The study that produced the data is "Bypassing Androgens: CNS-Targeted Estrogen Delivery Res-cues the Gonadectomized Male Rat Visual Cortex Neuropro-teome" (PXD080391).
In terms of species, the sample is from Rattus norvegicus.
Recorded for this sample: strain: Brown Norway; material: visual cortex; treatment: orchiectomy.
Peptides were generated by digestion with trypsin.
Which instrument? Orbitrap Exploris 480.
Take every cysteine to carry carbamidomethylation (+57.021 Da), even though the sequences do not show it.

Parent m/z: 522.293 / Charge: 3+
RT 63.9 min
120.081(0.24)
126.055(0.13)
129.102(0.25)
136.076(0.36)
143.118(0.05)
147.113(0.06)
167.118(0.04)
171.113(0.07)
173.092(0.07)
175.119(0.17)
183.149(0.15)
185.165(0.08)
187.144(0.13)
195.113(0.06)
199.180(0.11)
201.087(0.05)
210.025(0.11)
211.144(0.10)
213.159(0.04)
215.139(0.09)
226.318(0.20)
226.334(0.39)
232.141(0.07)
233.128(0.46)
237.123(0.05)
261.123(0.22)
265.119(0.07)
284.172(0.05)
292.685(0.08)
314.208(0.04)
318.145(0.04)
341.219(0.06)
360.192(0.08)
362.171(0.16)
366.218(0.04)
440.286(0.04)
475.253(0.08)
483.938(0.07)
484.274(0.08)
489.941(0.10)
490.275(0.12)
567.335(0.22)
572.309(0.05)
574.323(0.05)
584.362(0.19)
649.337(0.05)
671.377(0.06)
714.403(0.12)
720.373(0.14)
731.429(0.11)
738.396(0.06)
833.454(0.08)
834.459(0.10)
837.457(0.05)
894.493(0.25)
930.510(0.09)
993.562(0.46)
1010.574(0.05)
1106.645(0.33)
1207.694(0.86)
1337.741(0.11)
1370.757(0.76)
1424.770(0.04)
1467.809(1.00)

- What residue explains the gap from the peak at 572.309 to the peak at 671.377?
  A gap of 99.068 fits valine (V), residue mass 99.068.

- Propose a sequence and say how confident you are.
  PPYTIVYFPVRGR (99%)

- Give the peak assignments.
  175.12 = y1 +R, 232.14 = y2 +G, 584.36 = y5 +PVR, 292.69 = y5^2+, 731.43 = y6 +F, 366.22 = y6^2+, 894.49 = y7 +Y, 993.56 = y8 +V, 1106.65 = y9 +I, 1207.69 = y10 +T, 1370.76 = y11 +Y, 1467.81 = y12 +P, 489.94 = y12^3+, 195.11 = b2 +PP, 572.31 = b5 +YTI, 671.38 = b6 +V, 567.34 = y5-NH3, 284.17 = y5-NH3^2+, 714.40 = y6-NH3, 167.12 = a2, 185.17 = int(IV-CO), 187.14 = int(TI-CO), 213.16 = int(IV), 215.14 = int(TI), 233.13 = int(PY-CO), 237.12 = int(YT-CO), 261.12 = int(PY), 265.12 = int(YT), 314.21 = int(TIV), 362.17 = int(PYT), 475.25 = int(PYTI), 574.32 = int(PYTIV), 120.08 = immonium F, 136.08 = immonium Y, 490.28 = y12^3+ 13C